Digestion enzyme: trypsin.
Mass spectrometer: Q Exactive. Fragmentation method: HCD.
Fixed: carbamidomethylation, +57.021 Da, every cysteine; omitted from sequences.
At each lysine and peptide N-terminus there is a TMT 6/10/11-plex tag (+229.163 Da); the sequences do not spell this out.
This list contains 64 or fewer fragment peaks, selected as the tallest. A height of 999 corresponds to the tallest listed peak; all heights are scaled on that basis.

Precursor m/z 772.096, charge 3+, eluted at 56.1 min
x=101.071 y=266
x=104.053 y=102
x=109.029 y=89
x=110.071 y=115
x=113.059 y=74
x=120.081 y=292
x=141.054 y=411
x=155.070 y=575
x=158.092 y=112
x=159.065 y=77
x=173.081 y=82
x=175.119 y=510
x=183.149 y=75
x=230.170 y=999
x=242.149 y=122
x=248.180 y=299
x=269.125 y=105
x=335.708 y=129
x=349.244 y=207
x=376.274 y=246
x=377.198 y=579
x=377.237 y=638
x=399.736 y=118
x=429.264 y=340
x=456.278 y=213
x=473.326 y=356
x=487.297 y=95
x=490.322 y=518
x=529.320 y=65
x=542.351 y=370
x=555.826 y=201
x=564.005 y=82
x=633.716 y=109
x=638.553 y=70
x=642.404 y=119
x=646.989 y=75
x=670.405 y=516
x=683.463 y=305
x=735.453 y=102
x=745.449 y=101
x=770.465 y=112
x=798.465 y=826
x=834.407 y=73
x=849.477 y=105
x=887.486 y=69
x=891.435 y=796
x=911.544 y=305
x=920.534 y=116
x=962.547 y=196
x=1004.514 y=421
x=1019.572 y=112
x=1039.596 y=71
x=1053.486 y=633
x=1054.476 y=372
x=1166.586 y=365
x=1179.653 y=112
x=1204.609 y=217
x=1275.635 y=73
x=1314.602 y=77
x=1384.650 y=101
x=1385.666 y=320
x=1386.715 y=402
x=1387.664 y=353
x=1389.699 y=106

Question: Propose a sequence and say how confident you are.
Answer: AQLQQIQASLLGSMEQALR
Estimated confidence: very strong
Other contenders: none

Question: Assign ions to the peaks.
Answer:
101.07,immonium Q
104.05,immonium M
158.09,y1-17
175.12,y1
230.17,whole tag
429.26,b2
487.30,y4
542.35,b3
670.41,b4
770.47,a5
798.47,b5
834.41,y7
891.44,y8
911.54,b6
1004.51,y9
1039.60,b7
1179.65,b9-18
1386.72,y13-17